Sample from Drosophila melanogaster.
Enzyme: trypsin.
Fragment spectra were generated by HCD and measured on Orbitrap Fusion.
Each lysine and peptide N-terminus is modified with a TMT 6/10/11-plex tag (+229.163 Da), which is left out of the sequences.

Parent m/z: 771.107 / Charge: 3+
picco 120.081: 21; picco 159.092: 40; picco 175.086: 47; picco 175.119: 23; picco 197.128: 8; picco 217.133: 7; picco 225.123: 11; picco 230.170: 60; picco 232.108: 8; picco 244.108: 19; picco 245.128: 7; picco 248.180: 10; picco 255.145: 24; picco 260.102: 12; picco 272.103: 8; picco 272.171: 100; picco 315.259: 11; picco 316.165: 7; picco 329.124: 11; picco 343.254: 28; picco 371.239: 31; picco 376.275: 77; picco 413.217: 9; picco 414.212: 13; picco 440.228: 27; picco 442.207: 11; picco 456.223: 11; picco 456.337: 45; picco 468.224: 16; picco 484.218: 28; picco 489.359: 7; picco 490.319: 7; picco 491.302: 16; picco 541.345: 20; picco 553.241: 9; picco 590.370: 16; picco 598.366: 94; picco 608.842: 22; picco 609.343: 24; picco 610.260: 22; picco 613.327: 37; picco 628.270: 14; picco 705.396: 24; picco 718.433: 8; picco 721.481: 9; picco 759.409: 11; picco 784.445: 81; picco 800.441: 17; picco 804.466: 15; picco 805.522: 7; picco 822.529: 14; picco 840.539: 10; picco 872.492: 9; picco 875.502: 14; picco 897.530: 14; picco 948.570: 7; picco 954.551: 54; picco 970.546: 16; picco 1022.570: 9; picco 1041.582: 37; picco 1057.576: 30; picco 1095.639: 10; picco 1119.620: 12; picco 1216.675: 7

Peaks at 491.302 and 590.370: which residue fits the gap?
The peaks are 99.068 apart, matching valine (V) with residue mass 99.068.

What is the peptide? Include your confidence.
- ILPPATWSPPFAVDVDK, near certain, 99%

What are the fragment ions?
376.275 is y1 | 491.302 is y2 | 590.370 is y3 | 705.396 is y4 | 804.466 is y5 | 875.502 is y6 | 1022.570 is y7 | 1119.620 is y8 | 1216.675 is y9 | 608.842 is y9^2 | 343.254 is b1 | 456.337 is b2 | 721.481 is b5 | 822.529 is b6 | 1095.639 is b8 | 315.259 is a1 | 316.165 is internal-PFA | 413.217 is internal-PPFA | 456.223 is internal-PATW | 468.224 is internal-WSPP | 120.081 is immonium F | 159.092 is immonium W | 230.170 is cleaved tag | 609.343 is y9^2 isotope

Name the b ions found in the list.
b1, b2, b5, b6 and b8.

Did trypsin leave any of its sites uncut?
Zero missed sites.

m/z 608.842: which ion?
The peak at m/z 608.842 is assigned to y9^2, which represents the last 9 residues (PPFAVDVDK), charge 2+.

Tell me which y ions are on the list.
y1, y2, y3, y4, y5, y6, y7, y8 and y9.